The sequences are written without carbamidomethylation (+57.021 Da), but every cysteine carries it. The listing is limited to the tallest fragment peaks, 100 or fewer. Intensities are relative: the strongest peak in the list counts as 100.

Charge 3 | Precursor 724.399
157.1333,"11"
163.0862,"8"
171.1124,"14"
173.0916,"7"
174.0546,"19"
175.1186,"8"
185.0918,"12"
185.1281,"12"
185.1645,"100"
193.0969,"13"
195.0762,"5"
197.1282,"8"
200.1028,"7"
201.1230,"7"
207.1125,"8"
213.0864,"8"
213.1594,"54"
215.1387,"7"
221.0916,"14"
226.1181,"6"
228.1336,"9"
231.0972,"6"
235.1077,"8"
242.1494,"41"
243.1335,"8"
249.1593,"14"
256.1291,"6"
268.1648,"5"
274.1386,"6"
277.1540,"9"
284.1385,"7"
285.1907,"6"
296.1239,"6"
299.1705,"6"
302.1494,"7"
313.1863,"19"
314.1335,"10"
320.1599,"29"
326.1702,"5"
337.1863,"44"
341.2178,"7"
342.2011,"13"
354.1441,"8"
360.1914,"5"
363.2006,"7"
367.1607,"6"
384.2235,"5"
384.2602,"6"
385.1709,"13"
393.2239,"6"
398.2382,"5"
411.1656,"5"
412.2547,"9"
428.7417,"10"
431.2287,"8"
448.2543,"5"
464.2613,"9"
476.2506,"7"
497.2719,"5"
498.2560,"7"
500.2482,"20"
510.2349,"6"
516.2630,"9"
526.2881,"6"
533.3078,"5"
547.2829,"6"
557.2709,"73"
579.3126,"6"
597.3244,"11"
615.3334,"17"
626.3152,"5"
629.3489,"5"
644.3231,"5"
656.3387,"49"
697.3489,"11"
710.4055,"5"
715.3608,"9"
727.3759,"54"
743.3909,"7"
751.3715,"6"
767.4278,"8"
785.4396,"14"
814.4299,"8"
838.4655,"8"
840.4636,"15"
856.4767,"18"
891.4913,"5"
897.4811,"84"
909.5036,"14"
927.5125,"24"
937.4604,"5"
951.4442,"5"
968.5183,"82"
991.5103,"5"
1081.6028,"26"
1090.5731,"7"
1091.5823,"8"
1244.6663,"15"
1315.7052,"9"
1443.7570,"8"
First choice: VIETTALGAAYLAGLAVGYW[+3.9949]K - 0.90
Elemental formula: C102H159N23O29
Bonds covered: 16 of 20
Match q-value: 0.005
Protein: Glycerol kinase (glpK, F4LVR2)
Location: 433-453
Protein's organism: Tepidanaerobacter acetatoxydans
Measured neutral mass: 2170.175 Da
Stretches of unproven order: V1-I2, T4-A6, W20-K21
Annotation:
157.1333,internal AL-CO
171.1124,internal LG
173.0916,internal TA
185.1281,internal AL
185.1645,a2
193.0969,internal GY-CO
200.1028,internal GAA
207.1125,internal AY-CO
213.0864,internal ET-H2O
213.1594,b2
215.1387,internal IE-CO
221.0916,internal GY
228.1336,internal AVG
231.0972,internal ET
235.1077,internal AY
242.1494,internal ALG
243.1335,internal IE
249.1593,internal YL-CO
256.1291,internal TTA-H2O
274.1386,internal TTA
277.1540,internal YL
313.1863,internal ALGA
320.1599,y2-NH3
337.1863,y2
341.2178,internal GLAV
342.2011,b3
354.1441,internal YW[+3.9949]
411.1656,internal GYW[+3.9949]
476.2506,y9-NH3 2+
500.2482,y3
510.2349,internal VGYW[+3.9949]
526.2881,b5-H2O
557.2709,y4
597.3244,b6-H2O
615.3334,b6
656.3387,y5
710.4055,b7-H2O
727.3759,y6
767.4278,b8-H2O
785.4396,b8
838.4655,b9-H2O
840.4636,y7
856.4767,b9
897.4811,y8
909.5036,b10-H2O
927.5125,b10
968.5183,y9
1081.6028,y10
1090.5731,b11
1091.5823,b11 M+1
1244.6663,y11
1315.7052,y12
1443.7570,y14

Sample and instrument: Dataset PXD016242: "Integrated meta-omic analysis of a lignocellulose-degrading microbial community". Conditions of this sample: organism: SEM1b microbial consortium (Ruminiclostridium thermocellum, Coprothermobacter proteolyticus, Methanothermobacter thermautotrophicus and others); material: cells from culture; medium: spruce cellulose medium; time: 18 h. The proteins had been digested by trypsin. Instrument: Q Exactive (fragmentation by HCD).